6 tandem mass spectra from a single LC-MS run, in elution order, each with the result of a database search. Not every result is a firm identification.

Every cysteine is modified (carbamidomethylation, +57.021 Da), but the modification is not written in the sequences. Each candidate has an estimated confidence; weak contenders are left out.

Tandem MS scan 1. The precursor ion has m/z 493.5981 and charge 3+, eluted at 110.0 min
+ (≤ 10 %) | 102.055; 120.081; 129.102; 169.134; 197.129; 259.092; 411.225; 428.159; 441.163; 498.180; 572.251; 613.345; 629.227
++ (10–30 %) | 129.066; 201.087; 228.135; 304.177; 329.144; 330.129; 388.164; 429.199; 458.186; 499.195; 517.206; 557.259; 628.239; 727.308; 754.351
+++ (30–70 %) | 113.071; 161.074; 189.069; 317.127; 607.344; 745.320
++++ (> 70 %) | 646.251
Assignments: 411.23 [y3 +TYK]; 607.34 [y5 +PV]; 304.18 [y5^2+]; 572.25 [b5]; 129.10 [y1-H2O]; 754.35 [b7-H2O]
Best candidate: THTTMISVPVTYK as its M+1 isotope
Confidence: uncertain, 50%
Runners-up: another sequence or form (uncertain, 50%)

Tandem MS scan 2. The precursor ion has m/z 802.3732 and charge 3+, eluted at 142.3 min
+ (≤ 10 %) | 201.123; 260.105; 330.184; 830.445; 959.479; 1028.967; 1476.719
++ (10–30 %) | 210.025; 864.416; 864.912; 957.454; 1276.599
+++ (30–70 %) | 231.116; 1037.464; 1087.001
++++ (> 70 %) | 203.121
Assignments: 830.45 [y6]; 959.48 [y7 +E]; 1276.60 [y10 +STE]; 1476.72 [y12 +SI]; 864.42 [y15^2+ +GGH]; 957.45 [y16^2+ +W]; 1037.46 [y17^2+ +C]; 1087.00 [y18^2+ +V]; 231.12 [b2 +MV]; 330.18 [b3 +V]; 203.12 [a2]; 201.12 [int. SI]; 260.11 [int. VC]; 864.91 [y15^2+ isotope]
Best candidate: MVVCWGGHSISTEEYQYTKK as its M+2 isotope
Confidence: probable, 90%

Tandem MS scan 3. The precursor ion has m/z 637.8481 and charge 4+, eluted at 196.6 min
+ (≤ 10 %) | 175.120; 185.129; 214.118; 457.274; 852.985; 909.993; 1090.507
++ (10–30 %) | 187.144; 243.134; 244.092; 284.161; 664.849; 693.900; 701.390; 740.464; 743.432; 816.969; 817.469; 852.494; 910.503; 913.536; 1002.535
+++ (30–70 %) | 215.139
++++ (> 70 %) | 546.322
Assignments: 693.90 [y12^2+]; 743.43 [y13^2+ +V]; 816.97 [y14^2+ +F]; 852.49 [y15^2+ +A]; 909.99 [y16^2+ +D]; 1002.54 [y19^2+ +GGA]; 284.16 [b3-H2O]; 244.09 [int. GAD]; 817.47 [y14^2+ isotope]
Best candidate: STLELGGADAFVVLRDAELDKTVK as its M+1 isotope
Confidence: probable, 90%

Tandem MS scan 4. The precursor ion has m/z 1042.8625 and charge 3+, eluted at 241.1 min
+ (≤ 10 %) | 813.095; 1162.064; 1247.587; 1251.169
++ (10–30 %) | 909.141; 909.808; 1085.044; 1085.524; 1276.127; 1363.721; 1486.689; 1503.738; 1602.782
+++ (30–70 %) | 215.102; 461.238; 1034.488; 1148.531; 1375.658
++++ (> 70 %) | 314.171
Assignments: 1034.49 [y8]; 1148.53 [y9 +N]; 1247.59 [y10 +V]; 1375.66 [y12 +GA]; 1602.78 [y14 +VQ]; 1276.13 [y24^2+]; 215.10 [b2 +DV]; 314.17 [b3 +V]; 461.24 [b4 +F]; 1486.69 [y13-NH3]
Best candidate: DVVFITGAYGLGETVVQGAVNPDEFYVHK as its M+2 isotope
Confidence: probable, 90%

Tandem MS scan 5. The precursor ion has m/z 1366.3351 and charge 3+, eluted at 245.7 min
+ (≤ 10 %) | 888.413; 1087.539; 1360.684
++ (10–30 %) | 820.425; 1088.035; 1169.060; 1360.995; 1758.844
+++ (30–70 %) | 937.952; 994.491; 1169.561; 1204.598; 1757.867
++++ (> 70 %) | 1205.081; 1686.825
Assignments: 1686.83 [y16]; 1757.87 [y17 +A]; 888.41 [b17^2+]; 937.95 [b18^2+ +V]; 994.49 [b19^2+ +I]; 1087.54 [b20^2+ +W]; 1169.06 [b21^2+ +Y]; 1204.60 [b22^2+ +A]; 1088.04 [b20^2+ isotope]; 1169.56 [b21^2+ isotope]
Best candidate: LGAHRDGLPESVNDADQVIWYAPANLGWDLAATAAQCK as its M+3 isotope
Confidence: uncertain, 60%
Runners-up: another sequence or form (uncertain, 40%)

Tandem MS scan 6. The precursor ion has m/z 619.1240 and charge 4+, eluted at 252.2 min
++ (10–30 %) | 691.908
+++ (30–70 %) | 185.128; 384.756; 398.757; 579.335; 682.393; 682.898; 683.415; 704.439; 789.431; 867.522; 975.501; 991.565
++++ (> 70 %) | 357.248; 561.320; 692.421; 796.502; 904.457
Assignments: 357.25 [y3 +PLK]; 704.44 [y6 +PHI]; 867.52 [y7 +Y]; 683.42 [b6]; 796.50 [b7 +L]; 398.76 [b7^2+]
Best candidate: RKVIDALIALVNAEVYPHIPLK as its M+1 isotope
Confidence: uncertain, 55%
Runners-up: another sequence or form (uncertain, 45%)

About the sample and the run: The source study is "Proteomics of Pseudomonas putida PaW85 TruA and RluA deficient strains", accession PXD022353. Species sampled: Pseudomonas putida KT2440. Sample details: strain: PaW85 (KT2440 isogenic); material: whole cells; genotype: rluA deletion; medium: M9 glucose + casamino acids; time: mid-log phase. The proteins had been digested by trypsin. The mass spectrometer was LTQ Orbitrap XL.